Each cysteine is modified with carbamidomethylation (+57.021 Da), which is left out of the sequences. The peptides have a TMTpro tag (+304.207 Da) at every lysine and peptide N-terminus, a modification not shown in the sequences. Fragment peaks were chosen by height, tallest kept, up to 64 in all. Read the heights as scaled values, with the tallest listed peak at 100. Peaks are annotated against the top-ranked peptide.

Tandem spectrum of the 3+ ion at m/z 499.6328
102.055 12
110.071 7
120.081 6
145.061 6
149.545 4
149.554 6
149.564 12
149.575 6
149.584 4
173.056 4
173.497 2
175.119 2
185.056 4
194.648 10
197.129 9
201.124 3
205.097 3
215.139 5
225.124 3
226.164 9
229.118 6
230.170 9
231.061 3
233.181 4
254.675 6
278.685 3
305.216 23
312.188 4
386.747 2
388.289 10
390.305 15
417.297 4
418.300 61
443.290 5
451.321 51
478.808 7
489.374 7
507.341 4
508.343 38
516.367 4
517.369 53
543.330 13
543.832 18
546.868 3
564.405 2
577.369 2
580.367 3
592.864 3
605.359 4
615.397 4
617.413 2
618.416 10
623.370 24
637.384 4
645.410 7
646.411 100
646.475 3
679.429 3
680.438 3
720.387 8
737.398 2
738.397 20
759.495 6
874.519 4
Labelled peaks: 451.321 y1+ +K | 226.164 y1++ | 508.343 y2+ +G | 254.675 y2++ | 623.370 y3+ +D | 312.188 y3++ | 418.300 b1+ +I | 874.519 b4+ +YHR | 605.359 y3-H2O+ | 390.305 a1+ | 110.071 imm(H) | 305.216 whole tag
Best match: IYHRDGK, probability 65%
Measured neutral mass: 1495.877 Da

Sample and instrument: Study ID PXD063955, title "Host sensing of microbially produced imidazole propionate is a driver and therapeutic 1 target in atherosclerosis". Biological source: Mus musculus. Digestion enzyme: trypsin. Spectra from Orbitrap Fusion, fragmentation method HCD.